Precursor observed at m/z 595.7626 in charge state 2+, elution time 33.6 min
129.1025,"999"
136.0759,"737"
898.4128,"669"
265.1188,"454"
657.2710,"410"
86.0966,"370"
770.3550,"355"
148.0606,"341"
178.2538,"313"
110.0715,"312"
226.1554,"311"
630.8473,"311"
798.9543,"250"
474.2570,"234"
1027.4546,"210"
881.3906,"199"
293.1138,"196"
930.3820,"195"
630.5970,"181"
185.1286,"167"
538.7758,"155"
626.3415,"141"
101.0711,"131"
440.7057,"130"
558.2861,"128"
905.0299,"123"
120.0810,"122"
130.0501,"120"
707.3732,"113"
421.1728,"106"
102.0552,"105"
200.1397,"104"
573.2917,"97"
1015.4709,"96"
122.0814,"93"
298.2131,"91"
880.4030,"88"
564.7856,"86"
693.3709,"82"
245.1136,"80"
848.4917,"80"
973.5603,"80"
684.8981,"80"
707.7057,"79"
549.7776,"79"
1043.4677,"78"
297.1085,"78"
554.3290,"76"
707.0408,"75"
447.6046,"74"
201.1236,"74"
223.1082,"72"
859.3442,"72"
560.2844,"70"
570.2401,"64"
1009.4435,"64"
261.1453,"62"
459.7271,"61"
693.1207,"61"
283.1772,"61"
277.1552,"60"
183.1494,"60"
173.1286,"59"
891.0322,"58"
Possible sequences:
- YEQLSSEALE with a sodium ion in place of a proton (+21.982 Da) (unlocalised), highly likely
Interpreted peaks: 148.0606 -> y1 | 261.1453 -> y2 | 570.2401 -> y5 | 657.2710 -> y6 | 770.3550 -> y7 | 898.4128 -> y8 | 1027.4546 -> y9 | 293.1138 -> b2 | 421.1728 -> b3 | 859.3442 -> b7 | 930.3820 -> b8 | 1043.4677 -> b9 | 130.0501 -> y1-H2O | 880.4030 -> y8-H2O | 881.3906 -> y8-NH3 | 1009.4435 -> y9-H2O | 265.1188 -> a2 | 1015.4709 -> a9 | 173.1286 -> internal-LS-CO | 185.1286 -> internal-AL | 201.1236 -> internal-LS | 86.0966 -> imm L/I | 101.0711 -> imm Q | 102.0552 -> imm E | 136.0759 -> imm Y

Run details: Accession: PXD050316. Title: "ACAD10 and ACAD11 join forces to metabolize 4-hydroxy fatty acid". The biological material was derived from Homo sapiens. Experimental condition: material: cell lysate affinity pull-down; extract: anti-HA pull-down. The peptides result from digestion with Glu-C. How were the spectra acquired? On Orbitrap Fusion Lumos, using HCD.